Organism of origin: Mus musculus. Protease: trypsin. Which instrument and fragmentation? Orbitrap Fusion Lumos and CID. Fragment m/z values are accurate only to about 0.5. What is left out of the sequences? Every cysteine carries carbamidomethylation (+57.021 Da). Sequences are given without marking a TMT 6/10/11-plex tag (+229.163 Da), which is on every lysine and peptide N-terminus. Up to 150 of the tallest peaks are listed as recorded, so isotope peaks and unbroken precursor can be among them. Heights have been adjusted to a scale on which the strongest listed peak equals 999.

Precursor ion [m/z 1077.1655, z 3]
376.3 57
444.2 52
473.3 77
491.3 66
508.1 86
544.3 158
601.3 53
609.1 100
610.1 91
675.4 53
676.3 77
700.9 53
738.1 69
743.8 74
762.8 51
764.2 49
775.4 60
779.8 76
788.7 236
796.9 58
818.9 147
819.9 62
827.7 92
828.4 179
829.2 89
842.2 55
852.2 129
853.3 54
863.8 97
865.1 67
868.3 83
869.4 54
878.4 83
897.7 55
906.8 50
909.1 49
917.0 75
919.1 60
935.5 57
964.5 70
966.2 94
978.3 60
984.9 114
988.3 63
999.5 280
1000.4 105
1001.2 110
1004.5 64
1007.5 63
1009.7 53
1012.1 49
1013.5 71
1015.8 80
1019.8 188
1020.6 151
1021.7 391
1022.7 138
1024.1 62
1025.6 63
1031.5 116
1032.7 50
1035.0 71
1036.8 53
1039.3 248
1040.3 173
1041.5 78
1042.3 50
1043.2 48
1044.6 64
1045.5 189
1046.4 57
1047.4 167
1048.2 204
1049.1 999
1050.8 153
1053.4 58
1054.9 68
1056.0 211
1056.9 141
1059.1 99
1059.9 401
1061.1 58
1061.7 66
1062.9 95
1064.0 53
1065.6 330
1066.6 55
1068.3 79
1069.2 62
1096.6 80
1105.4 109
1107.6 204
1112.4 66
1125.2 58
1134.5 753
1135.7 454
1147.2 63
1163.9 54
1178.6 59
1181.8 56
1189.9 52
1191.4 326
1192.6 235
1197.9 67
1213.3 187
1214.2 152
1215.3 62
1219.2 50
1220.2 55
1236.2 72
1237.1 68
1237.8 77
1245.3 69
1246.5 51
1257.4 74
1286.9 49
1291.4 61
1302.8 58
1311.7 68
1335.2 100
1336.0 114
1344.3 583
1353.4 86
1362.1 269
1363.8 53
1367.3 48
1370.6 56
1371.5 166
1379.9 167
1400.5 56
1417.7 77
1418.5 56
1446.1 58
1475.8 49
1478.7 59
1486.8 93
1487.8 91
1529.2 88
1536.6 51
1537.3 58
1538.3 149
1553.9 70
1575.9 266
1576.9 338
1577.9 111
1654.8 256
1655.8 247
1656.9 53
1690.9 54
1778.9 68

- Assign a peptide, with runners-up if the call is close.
  NFPSSCVLGPEGTPASWTLM(+15.99)DQTGEM(+15.99)R
P(correct): 99%
Alternatives: none close

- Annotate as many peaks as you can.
  b8 at 1134.5 | b8 isotope at 1135.7 | b18^2+ at 1059.9 | b7 at 1021.7 | b9 at 1191.4 | y8 at 999.5 | b13 at 1575.9 | y14 at 1654.8 | y14 isotope at 1655.8 | b13^2+ at 788.7 | y18^2+ at 1019.8 | b18-18^2+ at 1050.8 | y14-18^2+ at 818.9 | b7 isotope at 1022.7 | y7 at 852.2 | y20^2+ at 1105.4 | y8 isotope at 1000.4 | y5 at 609.1 | y12 at 1486.8 | y12 isotope at 1487.8 | y4 at 508.1 | y15^2+ at 878.4 | b2-18 at 473.3 | b11 at 1417.7 | y9 at 1112.4 | b2 at 491.3 | b7-17 at 1004.5 | b11 isotope at 1418.5 | y7 isotope at 853.3 | b4 at 675.4